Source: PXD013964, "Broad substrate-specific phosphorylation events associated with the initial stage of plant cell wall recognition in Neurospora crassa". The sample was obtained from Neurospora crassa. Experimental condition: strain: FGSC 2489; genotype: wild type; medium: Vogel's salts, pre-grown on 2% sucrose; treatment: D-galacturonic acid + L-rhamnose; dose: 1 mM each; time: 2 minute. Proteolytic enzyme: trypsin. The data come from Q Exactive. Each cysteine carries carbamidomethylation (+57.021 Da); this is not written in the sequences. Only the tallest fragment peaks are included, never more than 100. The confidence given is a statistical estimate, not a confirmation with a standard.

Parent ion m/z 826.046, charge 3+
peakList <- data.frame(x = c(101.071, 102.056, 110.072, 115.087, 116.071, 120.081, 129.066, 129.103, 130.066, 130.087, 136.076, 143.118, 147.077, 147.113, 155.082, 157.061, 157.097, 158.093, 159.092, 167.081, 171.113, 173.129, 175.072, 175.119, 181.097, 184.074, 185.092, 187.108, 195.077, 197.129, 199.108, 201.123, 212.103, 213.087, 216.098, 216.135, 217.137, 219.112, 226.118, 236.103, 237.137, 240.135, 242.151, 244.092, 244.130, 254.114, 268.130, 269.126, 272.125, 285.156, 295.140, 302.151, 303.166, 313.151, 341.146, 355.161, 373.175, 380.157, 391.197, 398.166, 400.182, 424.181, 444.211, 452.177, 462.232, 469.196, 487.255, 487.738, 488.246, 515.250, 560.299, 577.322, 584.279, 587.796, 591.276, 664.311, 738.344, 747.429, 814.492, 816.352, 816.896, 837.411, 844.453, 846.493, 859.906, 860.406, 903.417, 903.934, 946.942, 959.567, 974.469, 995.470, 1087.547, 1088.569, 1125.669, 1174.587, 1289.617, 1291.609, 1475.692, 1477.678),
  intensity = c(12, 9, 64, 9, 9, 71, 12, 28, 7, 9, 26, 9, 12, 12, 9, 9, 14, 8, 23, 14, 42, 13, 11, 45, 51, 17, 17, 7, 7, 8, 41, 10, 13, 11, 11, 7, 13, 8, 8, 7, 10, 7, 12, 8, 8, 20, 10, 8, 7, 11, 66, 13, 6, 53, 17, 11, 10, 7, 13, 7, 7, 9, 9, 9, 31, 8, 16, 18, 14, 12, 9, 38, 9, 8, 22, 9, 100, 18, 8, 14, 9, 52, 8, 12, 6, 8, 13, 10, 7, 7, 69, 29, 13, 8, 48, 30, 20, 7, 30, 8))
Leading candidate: SSPTNPSSSGVWDSIHVFEASER (99%)
PTMs: none
Formula: C106H158N30O39
Monoisotopic mass: 2475.1302 Da
Backbone bonds with an ion: 18 of 22
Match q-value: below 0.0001
From protein: F-actin-capping protein subunit beta (fac-2, Q7SCP4)
Location: 159-181
Organism: Neurospora crassa
Neutral mass: 2475.116 Da
Order not shown by the fragments: S9-V11, S21-E22
Annotation: 102.06 = immonium E, 110.07 = immonium H, 120.08 = immonium F, 129.10 = internal GV-CO, 147.08 = a2, 157.06 = b2-H2O, 157.10 = internal GV, 158.09 = y1-NH3, 159.09 = immonium W, 167.08 = internal SP-H2O, 171.11 = internal PT-CO, 173.13 = internal SI-CO, 175.07 = b2, 175.12 = y1, 181.10 = internal PT-H2O, 185.09 = internal SP, 199.11 = internal PT, 201.12 = internal SI, 212.10 = internal NP, 216.10 = internal TN, 237.14 = internal HV, 244.13 = a3, 254.11 = b3-H2O, 272.13 = b3, 295.14 = internal PTN-H2O, 313.15 = internal PTN, 355.16 = b4-H2O, 373.18 = b4, 391.20 = y3, 400.18 = internal SPTN, 462.23 = y4, 487.74 = y8²⁺, 515.25 = internal PSSSGV, 587.80 = y10²⁺, 591.28 = y5, 738.34 = y6, 837.41 = y7, 859.91 = y15²⁺, 860.41 = y15²⁺+i, 903.42 = y16²⁺, 946.94 = y17²⁺, 974.47 = y8, 995.47 = y18²⁺, 1087.55 = y9, 1174.59 = y10, 1289.62 = y11, 1475.69 = y12